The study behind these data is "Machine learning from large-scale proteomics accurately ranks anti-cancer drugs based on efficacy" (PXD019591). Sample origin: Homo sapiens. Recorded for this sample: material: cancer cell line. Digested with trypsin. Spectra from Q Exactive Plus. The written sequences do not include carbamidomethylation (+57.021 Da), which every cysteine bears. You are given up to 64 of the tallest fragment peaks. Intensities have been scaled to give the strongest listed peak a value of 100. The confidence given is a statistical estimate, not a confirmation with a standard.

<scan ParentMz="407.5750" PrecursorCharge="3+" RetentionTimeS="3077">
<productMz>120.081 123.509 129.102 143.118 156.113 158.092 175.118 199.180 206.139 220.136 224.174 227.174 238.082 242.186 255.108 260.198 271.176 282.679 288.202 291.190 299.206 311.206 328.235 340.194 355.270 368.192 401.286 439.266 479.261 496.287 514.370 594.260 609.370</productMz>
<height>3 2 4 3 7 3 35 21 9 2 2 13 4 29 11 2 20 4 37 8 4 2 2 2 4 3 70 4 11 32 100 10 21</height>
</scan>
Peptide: KLS(+79.97)QGILIIR
Reliability: secure
Mods: phosphorylation on S3 | Theoretical neutral mass: 1219.7054 Da | Share of listed intensity explained: 83% | Backbone bonds with an ion: 6 of 9 | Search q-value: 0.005 | Protein match: Probable splicing factor YJU2B (YJU2B, P13994) | Position in protein: 38-47 | Organism: Homo sapiens | Neutral mass: 1219.703 Da
Assignments:
158.092 → y1-NH3
175.118 → y1
199.180 → int(IL-CO)
220.136 → b4-H3PO4++
224.174 → b2-H2O
227.174 → int(IL)
242.186 → b2
271.176 → y2-NH3
288.202 → y2
311.206 → b3-H3PO4
401.286 → y3
439.266 → b4-H3PO4
496.287 → b5-H3PO4
514.370 → y4
594.260 → b5
609.370 → b6-H3PO4